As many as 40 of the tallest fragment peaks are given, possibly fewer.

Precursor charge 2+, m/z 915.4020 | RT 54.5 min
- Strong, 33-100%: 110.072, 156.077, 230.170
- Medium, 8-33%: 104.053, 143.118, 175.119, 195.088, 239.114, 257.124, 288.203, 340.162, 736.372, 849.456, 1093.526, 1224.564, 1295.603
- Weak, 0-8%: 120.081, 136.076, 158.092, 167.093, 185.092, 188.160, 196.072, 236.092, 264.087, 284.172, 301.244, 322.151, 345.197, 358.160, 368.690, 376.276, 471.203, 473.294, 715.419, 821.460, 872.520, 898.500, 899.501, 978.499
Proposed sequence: [+229.1629]-YDK[+100.0160]IEDMAM[+15.9949]MTH
Confidence: 0.55
Competing matches: [+229.1629]-YDK[+100.0160]IEDMAMM[+15.9949]TH, 0.30
Positional isomers that this scan does not fully resolve.
Peaks accounted for (best match): 156.077: y1, 110.072: imm(H), 230.170: whole tag, 1093.526: b6, 736.372: b3, 239.114: y2-H2O, 257.124: y2, 104.053: imm(M), 849.456: b4, 1295.603: b8, 1224.564: b7, 978.499: b5, 136.076: imm(Y), 358.160: internal-IED, 821.460: a4, 471.203: y4-CH4SO

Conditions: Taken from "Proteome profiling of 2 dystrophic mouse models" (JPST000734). The sample analysed here came from Mus musculus. Conditions of this sample: strain: C57BL/6 background; material: tibialis anterior muscle; health: mixed: healthy and Duchenne muscular dystrophy models; multiplexed genotypes: wild type, mdx, mdx52 (3 mice each); fraction: IEF fraction 07. Peptides were generated by digestion with trypsin. Instrument: Q Exactive, HCD.